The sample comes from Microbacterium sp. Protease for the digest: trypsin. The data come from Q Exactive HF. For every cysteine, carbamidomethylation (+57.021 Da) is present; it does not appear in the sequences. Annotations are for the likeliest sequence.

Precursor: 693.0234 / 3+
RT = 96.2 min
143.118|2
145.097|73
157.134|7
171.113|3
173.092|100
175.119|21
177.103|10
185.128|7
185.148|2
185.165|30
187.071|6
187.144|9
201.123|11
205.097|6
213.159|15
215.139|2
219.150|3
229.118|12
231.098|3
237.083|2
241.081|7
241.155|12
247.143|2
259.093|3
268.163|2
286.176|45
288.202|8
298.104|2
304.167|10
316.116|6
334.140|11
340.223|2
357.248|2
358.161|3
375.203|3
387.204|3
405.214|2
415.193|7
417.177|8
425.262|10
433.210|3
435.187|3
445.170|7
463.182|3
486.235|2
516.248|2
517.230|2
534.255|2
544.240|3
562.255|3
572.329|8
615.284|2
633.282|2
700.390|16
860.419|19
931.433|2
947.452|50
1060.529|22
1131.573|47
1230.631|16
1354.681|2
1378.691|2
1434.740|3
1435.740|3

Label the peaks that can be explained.
143.118 = internal VA-CO | 145.097 = a2 | 157.134 = internal AL-CO | 171.113 = internal VA | 173.092 = b2 | 175.119 = y1 | 177.103 = internal GF-CO | 185.128 = internal AL | 185.165 = internal LV-CO | 187.071 = internal EG | 201.123 = internal LS | 205.097 = internal GF | 213.159 = internal LV | 219.150 = internal FV-CO | 229.118 = internal VE | 231.098 = internal EE-CO | 241.081 = internal EE-H2O | 247.143 = internal FV | 259.093 = internal EE | 268.163 = b3-H2O | 286.176 = b3 | 288.202 = y2 | 298.104 = internal EEG-H2O | 304.167 = internal GFV | 316.116 = internal EEG | 334.140 = internal EGF | 358.161 = internal VEE | 375.203 = internal GFVA | 425.262 = y3 | 433.210 = internal EGFV | 463.182 = internal EEGF | 572.329 = y4 | 700.390 = y6 | 860.419 = y7 | 947.452 = y8 | 1060.529 = y9 | 1131.573 = y10 | 1230.631 = y11 | 1434.740 = y13 | 1435.740 = y13 iso1

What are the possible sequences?
TALVEEGFVALSCGAFHIR
Confidence in the match: 0.99
Other contenders: none in contention

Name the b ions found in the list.
b2 and b3.

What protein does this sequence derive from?
Argininosuccinate synthase (argG, A0ACD4B6H0, Microbacterium maritypicum), residues 75 to 93.